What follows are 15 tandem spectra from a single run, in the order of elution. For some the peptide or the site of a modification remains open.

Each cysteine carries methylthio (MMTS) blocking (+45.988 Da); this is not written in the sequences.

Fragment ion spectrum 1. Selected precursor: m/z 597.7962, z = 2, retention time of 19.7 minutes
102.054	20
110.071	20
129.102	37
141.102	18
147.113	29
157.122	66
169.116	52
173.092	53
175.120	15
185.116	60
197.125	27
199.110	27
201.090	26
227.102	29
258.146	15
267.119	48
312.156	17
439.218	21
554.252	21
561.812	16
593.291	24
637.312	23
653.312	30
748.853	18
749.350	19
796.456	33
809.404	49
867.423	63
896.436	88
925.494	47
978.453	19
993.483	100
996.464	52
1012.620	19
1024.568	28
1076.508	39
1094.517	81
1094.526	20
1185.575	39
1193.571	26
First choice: AEPSGVVDYEK at M+1
ID confidence: fairly high
Peak labels: 147.113: y1; 439.218: y3; 554.252: y4; 653.312: y5; 809.404: y7; 896.436: y8; 993.483: y9; 201.090: b2; 129.102: y1-H2O; 258.146: y2-H2O; 173.092: a2; 1193.571: prec; 102.054: immonium E

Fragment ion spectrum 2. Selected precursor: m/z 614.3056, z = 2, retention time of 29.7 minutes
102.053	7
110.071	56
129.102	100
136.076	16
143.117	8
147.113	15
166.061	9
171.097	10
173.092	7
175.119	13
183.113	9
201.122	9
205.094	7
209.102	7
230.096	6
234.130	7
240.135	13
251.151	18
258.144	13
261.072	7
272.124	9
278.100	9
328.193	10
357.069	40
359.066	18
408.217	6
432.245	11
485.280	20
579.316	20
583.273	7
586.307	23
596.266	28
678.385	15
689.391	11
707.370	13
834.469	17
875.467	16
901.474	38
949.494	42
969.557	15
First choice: CKDGVVFGVEK at M+1
ID confidence: fairly high
Peak labels: 147.113: y1; 432.245: y4; 579.316: y5; 678.385: y6; 834.469: y8; 949.494: y9; 278.100: b2; 129.102: y1-H2O; 258.144: y2-H2O; 261.072: b2-NH3; 272.124: internal DGV

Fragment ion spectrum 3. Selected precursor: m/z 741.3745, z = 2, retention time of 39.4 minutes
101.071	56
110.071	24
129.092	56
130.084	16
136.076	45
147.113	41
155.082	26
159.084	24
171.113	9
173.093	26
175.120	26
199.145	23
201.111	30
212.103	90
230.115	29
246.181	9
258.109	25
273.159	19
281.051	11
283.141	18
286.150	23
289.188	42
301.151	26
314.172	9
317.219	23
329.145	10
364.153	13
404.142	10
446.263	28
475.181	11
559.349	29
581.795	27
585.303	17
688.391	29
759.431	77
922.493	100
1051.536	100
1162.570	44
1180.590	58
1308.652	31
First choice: ATGAQEYAELEAVK at M+2
ID confidence: high
Peak labels: 147.113: y1; 246.181: y2; 317.219: y3; 446.263: y4; 559.349: y5; 688.391: y6; 759.431: y7; 922.493: y8; 1051.536: y9; 173.093: b2; 230.115: b3; 301.151: b4; 1162.570: y10-NH3; 155.082: b2-H2O; 212.103: b3-H2O; 283.141: b4-H2O; 273.159: a4; 171.113: internal AV; 258.109: internal QE; 314.172: internal AEL; 329.145: internal AQE; 364.153: internal EYA; 101.071: immonium Q; 136.076: immonium Y

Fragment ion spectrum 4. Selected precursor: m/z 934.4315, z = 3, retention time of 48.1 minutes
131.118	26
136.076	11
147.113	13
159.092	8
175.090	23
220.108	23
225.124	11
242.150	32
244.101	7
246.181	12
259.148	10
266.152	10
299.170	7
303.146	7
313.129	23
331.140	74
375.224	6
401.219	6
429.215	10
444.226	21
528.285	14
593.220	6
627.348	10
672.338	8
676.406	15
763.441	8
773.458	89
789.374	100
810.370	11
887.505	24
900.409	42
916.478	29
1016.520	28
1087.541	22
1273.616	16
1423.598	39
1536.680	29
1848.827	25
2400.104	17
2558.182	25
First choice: LQGTWNEMGDKYN(deam)NMENPPAYVVK at M+2
ID confidence: very low
Alternatives: LQGTWNEMGDKYNN(deam)MENPPAYVVK at M+2 - very low; LQGTWN(deam)EMGDKYNNMENPPAYVVK at M+2 - very low
Peak labels, taking the likeliest candidate: 147.113: y1; 246.181: y2; 676.406: y6; 773.458: y7; 887.505: y8; 2400.104: y20; 2558.182: y22; 242.150: b2; 299.170: b3; 225.124: b2-NH3; 266.152: internal PPA; 429.215: internal PPAY; 528.285: internal PPAYV; 627.348: internal PPAYVV; 136.076: immonium Y; 159.092: immonium W

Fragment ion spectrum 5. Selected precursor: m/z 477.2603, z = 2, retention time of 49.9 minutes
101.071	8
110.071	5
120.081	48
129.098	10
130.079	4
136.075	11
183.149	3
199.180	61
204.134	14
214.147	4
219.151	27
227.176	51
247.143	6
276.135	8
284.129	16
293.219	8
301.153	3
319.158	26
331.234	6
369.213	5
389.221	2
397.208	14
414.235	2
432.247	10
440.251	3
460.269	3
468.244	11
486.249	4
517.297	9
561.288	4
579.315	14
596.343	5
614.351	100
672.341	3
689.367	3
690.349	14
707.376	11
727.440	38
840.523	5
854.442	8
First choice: VFQFLN(deam)GK
ID confidence: high
Peak labels: 204.134: y2; 319.158: y3; 432.247: y4; 579.315: y5; 707.376: y6; 854.442: y7; 247.143: b2; 301.153: y3-H2O; 414.235: y4-H2O; 690.349: y6-NH3; 219.151: a2; 389.221: internal QFL; 101.071: immonium Q; 120.081: immonium F

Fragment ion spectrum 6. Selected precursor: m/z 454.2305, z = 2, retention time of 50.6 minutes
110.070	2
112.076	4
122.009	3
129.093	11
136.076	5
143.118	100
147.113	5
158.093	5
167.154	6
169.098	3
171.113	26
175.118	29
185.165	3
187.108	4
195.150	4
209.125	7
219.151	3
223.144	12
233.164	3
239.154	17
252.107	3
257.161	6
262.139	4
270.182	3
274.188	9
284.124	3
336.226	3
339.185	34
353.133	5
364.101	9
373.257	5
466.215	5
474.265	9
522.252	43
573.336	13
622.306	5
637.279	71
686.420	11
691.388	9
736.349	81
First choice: GIVDCVVR at M+1
ID confidence: high
Peak labels: 175.118: y1; 274.188: y2; 373.257: y3; 522.252: y4; 637.279: y5; 736.349: y6; 171.113: b2; 270.182: b3; 158.093: y1-NH3; 257.161: y2-NH3; 143.118: a2; 364.101: internal VDC

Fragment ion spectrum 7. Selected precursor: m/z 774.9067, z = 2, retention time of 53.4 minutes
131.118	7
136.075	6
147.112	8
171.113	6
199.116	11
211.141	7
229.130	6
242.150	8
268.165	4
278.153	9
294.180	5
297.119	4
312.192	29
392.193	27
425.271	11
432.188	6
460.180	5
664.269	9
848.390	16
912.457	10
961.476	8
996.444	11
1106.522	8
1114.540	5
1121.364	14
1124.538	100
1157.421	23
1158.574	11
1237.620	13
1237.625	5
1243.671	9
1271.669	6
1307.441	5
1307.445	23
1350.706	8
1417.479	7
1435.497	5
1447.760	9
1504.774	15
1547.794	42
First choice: TPLLPDSAQVNIMK, carrying a sodium ion in place of a proton (+21.982 Da) at an undetermined site
ID confidence: low
Alternatives: TPILPDSAQVNIMK and a sodium ion in place of a proton (+21.982 Da), position not fixed by the fragments - low
Peak labels, taking the likeliest candidate: 147.112: y1; 278.153: y2; 1124.538: y10; 1237.625: y11; 1350.706: y12; 1447.760: y13; 312.192: b3; 425.271: b4; 1158.574: b11; 1271.669: b12; 1106.522: y10-H2O; 294.180: b3-H2O; 171.113: a2; 1243.671: a12

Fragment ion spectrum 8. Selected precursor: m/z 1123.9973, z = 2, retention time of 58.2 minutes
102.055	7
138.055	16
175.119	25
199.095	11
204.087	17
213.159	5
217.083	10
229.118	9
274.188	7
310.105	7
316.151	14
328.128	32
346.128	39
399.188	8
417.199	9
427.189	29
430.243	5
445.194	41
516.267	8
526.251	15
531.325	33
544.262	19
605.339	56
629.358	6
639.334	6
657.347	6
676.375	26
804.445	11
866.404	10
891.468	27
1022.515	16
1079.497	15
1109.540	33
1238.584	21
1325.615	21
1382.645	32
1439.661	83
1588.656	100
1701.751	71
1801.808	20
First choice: ESEVVLCGGSESMSQAPYAVR at M+2
ID confidence: high
Peak labels: 175.119: y1; 274.188: y2; 605.339: y5; 676.375: y6; 804.445: y7; 891.468: y8; 1022.515: y9; 1109.540: y10; 1238.584: y11; 1325.615: y12; 1382.645: y13; 1439.661: y14; 1588.656: y15; 1701.751: y16; 217.083: b2; 346.128: b3; 445.194: b4; 544.262: b5; 657.347: b6; 427.189: b4-H2O; 526.251: b5-H2O; 639.334: b6-H2O; 102.055: a1; 417.199: a4; 516.267: a5; 213.159: internal VL; 229.118: internal EV; 316.151: internal SEV

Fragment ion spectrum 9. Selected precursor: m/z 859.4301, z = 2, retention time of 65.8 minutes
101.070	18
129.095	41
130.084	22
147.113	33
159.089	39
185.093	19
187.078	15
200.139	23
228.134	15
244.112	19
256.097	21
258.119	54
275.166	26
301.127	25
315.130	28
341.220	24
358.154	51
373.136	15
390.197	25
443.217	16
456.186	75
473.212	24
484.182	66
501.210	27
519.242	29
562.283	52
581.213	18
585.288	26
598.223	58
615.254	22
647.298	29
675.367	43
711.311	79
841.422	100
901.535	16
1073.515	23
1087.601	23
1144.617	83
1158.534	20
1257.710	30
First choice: DSAGELGGELLLGGVDSK at M+1
ID confidence: fairly high
Peak labels: 147.113: y1; 562.283: y6; 675.367: y7; 901.535: y9; 1087.601: y11; 1144.617: y12; 1257.710: y13; 130.084: y1-NH3; 228.134: internal LGG; 341.220: internal LLGG

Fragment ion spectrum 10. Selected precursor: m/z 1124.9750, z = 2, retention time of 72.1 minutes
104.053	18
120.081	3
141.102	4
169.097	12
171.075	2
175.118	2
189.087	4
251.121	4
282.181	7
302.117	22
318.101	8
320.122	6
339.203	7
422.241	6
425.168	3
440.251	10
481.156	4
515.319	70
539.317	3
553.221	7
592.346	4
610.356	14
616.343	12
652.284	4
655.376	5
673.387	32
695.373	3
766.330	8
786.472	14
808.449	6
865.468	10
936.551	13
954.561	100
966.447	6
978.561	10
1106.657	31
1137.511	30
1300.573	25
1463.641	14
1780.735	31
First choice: STMFPACYYGNTVNVQCTR at M+2
ID confidence: fairly high
Peak labels: 175.118: y1; 425.168: y3; 553.221: y4; 652.284: y5; 766.330: y6; 966.447: y8; 1137.511: y10; 1300.573: y11; 1463.641: y12; 1780.735: y15; 189.087: b2; 320.122: b3; 171.075: b2-H2O; 302.117: b3-H2O; 481.156: internal PACY; 104.053: immonium M; 120.081: immonium F

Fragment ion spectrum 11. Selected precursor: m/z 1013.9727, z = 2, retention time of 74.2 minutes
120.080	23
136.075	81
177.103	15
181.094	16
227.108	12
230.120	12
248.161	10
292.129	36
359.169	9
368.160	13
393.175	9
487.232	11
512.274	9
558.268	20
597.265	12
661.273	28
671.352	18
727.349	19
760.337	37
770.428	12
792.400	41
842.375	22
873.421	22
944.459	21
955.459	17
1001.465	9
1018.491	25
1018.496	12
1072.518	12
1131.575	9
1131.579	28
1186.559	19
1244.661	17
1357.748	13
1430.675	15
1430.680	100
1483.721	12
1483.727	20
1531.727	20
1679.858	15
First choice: GFYQTPFNQAIVCTYTK
ID confidence: high
Peak labels: 248.161: y2; 512.274: y4; 661.273: y5; 760.337: y6; 873.421: y7; 944.459: y8; 1072.518: y9; 1186.559: y10; 1430.680: y12; 1531.727: y13; 368.160: b3; 597.265: b5; 177.103: a2; 292.129: internal YQ; 359.169: internal PFN; 393.175: internal YQT; 487.232: internal PFNQ; 558.268: internal PFNQA; 671.352: internal PFNQAI; 120.080: immonium F; 136.075: immonium Y

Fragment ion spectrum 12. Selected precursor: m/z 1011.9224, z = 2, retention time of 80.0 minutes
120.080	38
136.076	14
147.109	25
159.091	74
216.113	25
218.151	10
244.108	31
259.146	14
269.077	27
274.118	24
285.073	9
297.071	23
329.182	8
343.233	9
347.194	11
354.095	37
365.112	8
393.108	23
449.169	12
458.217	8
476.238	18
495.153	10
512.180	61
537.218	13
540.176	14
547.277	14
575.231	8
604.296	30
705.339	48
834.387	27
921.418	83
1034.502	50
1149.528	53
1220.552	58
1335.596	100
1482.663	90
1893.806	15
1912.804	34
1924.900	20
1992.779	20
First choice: FCGWFDADLSETGAEEAK at M+1
ID confidence: high
Peak labels: 218.151: y2; 347.194: y3; 476.238: y4; 547.277: y5; 604.296: y6; 705.339: y7; 834.387: y8; 921.418: y9; 1034.502: y10; 1149.528: y11; 1335.596: y13; 1482.663: y14; 297.071: b2; 354.095: b3; 540.176: b4; 329.182: y3-H2O; 269.077: a2; 512.180: a4; 216.113: internal GW-CO; 244.108: internal GW; 393.108: internal CGW; 449.169: internal FDAD; 120.080: immonium F; 159.091: immonium W

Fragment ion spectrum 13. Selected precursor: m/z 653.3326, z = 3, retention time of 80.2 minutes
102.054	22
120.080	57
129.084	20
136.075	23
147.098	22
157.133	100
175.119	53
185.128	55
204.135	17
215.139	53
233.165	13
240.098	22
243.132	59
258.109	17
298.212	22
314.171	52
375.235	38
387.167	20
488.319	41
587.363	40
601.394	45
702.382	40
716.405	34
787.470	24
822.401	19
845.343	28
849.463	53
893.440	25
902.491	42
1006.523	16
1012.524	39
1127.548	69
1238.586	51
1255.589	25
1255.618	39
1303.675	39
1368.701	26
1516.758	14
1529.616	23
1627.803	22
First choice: ALEQFLQDYFDGNLKR at M+1
ID confidence: high
Peak labels: 175.119: y1; 587.363: y5; 849.463: y7; 1012.524: y8; 1127.548: y9; 1255.618: y10; 1368.701: y11; 822.401: y13²⁺; 185.128: b2; 314.171: b3; 702.382: b6; 1255.589: b10; 1238.586: b10-NH3; 157.133: a2; 215.139: internal LE-CO; 240.098: internal EQ-H2O; 243.132: internal LE; 258.109: internal EQ; 102.054: immonium E; 120.080: immonium F; 136.075: immonium Y

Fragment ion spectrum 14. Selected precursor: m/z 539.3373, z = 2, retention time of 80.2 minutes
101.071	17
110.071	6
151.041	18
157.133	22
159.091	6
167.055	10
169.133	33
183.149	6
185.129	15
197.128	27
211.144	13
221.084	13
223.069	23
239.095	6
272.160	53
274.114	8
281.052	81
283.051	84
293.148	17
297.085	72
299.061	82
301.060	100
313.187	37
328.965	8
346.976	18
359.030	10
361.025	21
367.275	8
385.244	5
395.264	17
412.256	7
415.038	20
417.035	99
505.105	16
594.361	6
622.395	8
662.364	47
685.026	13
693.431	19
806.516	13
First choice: AIQVPLALPVG
ID confidence: high
Peak labels: 272.160: y3; 385.244: y4; 185.129: b2; 313.187: b3; 412.256: b4; 622.395: b6; 693.431: b7; 806.516: b8; 157.133: a2; 101.071: immonium Q

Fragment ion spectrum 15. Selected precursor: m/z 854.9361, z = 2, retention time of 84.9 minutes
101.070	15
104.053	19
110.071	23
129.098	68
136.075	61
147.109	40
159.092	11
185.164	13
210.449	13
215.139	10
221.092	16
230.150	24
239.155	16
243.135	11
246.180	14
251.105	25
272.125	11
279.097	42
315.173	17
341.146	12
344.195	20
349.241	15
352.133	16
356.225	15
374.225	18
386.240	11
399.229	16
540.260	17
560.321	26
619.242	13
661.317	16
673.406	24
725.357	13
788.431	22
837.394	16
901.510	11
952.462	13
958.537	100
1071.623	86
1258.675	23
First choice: YDSN(deam)GVLGLDLWQVK at M+1
ID confidence: fairly high
Peak labels: 246.180: y2; 560.321: y4; 673.406: y5; 788.431: y6; 901.510: y7; 958.537: y8; 1071.623: y9; 279.097: b2; 619.242: b6-H2O; 251.105: a2; 272.125: internal N(deam)GV; 101.070: immonium Q; 136.075: immonium Y; 159.092: immonium W

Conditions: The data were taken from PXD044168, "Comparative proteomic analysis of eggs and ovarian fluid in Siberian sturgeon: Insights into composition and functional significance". Sample organism: Acipenser baerii. Enzymatic digestion was performed using trypsin. Instrument: Orbitrap Exploris 480.